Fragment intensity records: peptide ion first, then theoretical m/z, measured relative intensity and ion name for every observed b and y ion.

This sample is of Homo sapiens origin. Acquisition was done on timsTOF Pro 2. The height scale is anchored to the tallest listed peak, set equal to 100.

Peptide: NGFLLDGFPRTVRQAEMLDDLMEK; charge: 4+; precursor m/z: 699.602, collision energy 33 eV
319.140/86.0 "b(3)"
407.196/100.0 "y(3)"
432.213/72.8 "y(7)++"
432.224/49.1 "b(4)"
520.280/79.0 "y(4)"
659.351/50.9 "b(12)++"
739.853/76.3 "y(12)++"
750.334/72.8 "y(6)"
789.387/93.8 "y(13)++"
966.487/18.4 "y(16)++"
994.458/38.6 "y(8)"
1194.538/22.8 "y(10)"

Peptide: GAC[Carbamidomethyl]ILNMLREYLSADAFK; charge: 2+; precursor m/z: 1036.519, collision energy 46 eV
294.181/100.0 "y(2)"
365.218/89.1 "y(3)"
480.245/36.7 "y(4)"
515.265/85.7 "b(5)"
638.314/45.6 "y(6)"
751.398/53.1 "y(7)"
873.432/22.4 "b(8)"
1043.504/24.5 "y(9)"
1670.857/23.8 "y(14)"

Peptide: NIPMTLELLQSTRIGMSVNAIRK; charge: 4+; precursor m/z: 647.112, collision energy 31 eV
228.134/14.6 "b(2)"
416.298/34.5 "y(3)"
487.335/22.7 "y(4)"
488.274/65.9 "y(9)++"
601.378/100.0 "y(5)"
670.359/16.4 "b(6)"
673.390/28.6 "y(12)++"
716.906/43.2 "y(13)++"
780.936/85.4 "y(14)++"
787.478/5.0 "y(7)"
799.402/42.3 "b(7)"
837.478/63.6 "y(15)++"
894.020/72.7 "y(16)++"
912.486/35.4 "b(8)"
918.519/21.4 "y(8)"
943.497/47.7 "b(17)++"
958.541/70.9 "y(17)++"
975.540/30.4 "y(9)"
1015.083/55.0 "y(18)++"
1065.607/40.9 "y(19)++"
1131.127/49.5 "y(20)++"

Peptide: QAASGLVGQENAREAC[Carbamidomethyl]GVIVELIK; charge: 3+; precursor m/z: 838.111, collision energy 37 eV
271.140/37.9 "b(3)"
358.172/96.3 "b(4)"
415.194/25.9 "b(5)"
515.802/37.5 "y(9)++"
528.278/33.9 "b(6)"
601.392/33.9 "y(5)"
627.346/35.5 "b(7)"
693.892/11.6 "y(12)++"
706.350/17.6 "b(14)++"
714.476/41.5 "y(6)"
729.411/30.2 "y(13)++"
786.432/23.3 "y(14)++"
812.426/17.3 "b(9)"
821.884/45.5 "b(16)++"
850.954/34.2 "y(15)++"
870.566/30.2 "y(8)"
899.929/20.9 "b(18)++"
914.983/35.2 "y(16)++"
943.494/54.2 "y(17)++"
993.028/100.0 "y(18)++"
1030.597/33.2 "y(9)"
1049.570/14.6 "y(19)++"
1055.512/27.6 "b(11)"
1078.081/32.2 "y(20)++"
1101.634/17.6 "y(10)"
1121.597/43.8 "y(21)++"
1157.115/17.3 "y(22)++"
1192.634/37.9 "y(23)++"
1230.676/24.9 "y(11)"

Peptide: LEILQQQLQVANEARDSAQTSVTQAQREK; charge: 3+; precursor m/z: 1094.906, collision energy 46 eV
469.302/86.6 "b(4)"
717.371/77.7 "y(13)++"
725.419/20.5 "b(6)"
860.458/100.0 "y(7)"
1045.515/89.3 "y(19)++"
1046.559/30.3 "y(9)"
1094.620/32.2 "b(9)"
1095.049/81.2 "y(20)++"
1159.078/85.7 "y(21)++"
1193.689/73.2 "b(10)"
1279.650/46.4 "y(23)++"
1343.679/60.7 "y(24)++"

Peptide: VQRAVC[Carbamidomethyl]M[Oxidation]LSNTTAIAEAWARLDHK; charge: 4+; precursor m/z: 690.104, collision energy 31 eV
228.134/17.3 "b(2)"
284.172/31.0 "y(2)"
357.689/41.8 "b(6)++"
384.235/21.8 "b(3)"
399.199/18.5 "y(3)"
431.207/70.8 "b(7)++"
455.272/20.4 "b(4)"
463.254/16.5 "y(7)++"
487.749/44.6 "b(8)++"
498.772/21.2 "y(8)++"
531.265/33.0 "b(9)++"
554.341/32.3 "b(5)"
563.294/18.2 "y(9)++"
588.287/17.1 "b(10)++"
598.812/12.1 "y(10)++"
638.810/35.3 "b(11)++"
655.354/14.5 "y(11)++"
668.384/7.3 "y(5)"
689.334/10.6 "b(12)++"
690.873/20.5 "y(12)++"
714.372/24.3 "b(6)"
724.853/20.5 "b(13)++"
739.421/23.6 "y(6)"
741.397/41.1 "y(13)++"
781.395/11.5 "b(14)++"
791.920/37.5 "y(14)++"
816.913/12.8 "b(15)++"
848.942/100.0 "y(15)++"
861.407/21.6 "b(7)"
881.435/10.6 "b(16)++"
892.458/83.8 "y(16)++"
925.500/13.4 "y(7)"
949.000/21.5 "y(17)++"
974.491/25.2 "b(8)"
996.537/7.2 "y(8)"
1022.518/16.8 "y(18)++"
1045.511/12.8 "b(19)++"
1061.523/15.2 "b(9)"
1102.533/4.0 "y(19)++"
1125.580/10.1 "y(9)"
1175.566/13.5 "b(10)"
1196.617/16.3 "y(10)"
1309.701/11.8 "y(11)"
1481.786/14.3 "y(13)"

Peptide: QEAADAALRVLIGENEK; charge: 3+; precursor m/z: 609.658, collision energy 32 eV
258.108/35.0 "b(2)"
276.155/19.1 "y(2)"
329.146/27.1 "b(3)"
390.198/21.8 "y(3)"
400.183/46.2 "b(4)"
401.719/26.1 "y(7)++"
519.241/38.3 "y(4)"
529.304/40.9 "y(9)++"
576.262/51.2 "y(5)"
585.846/40.9 "y(10)++"
621.364/100.0 "y(11)++"
656.883/36.3 "y(12)++"
689.346/27.1 "y(6)"
714.396/77.9 "y(13)++"
719.388/91.7 "b(14)++"
749.915/98.7 "y(14)++"
785.433/38.3 "y(15)++"
802.430/25.4 "y(7)"
849.955/39.3 "y(16)++"
901.499/37.6 "y(8)"
926.469/21.4 "b(9)"
1057.600/15.5 "y(9)"
1251.706/13.9 "b(12)"
1498.822/7.6 "y(14)"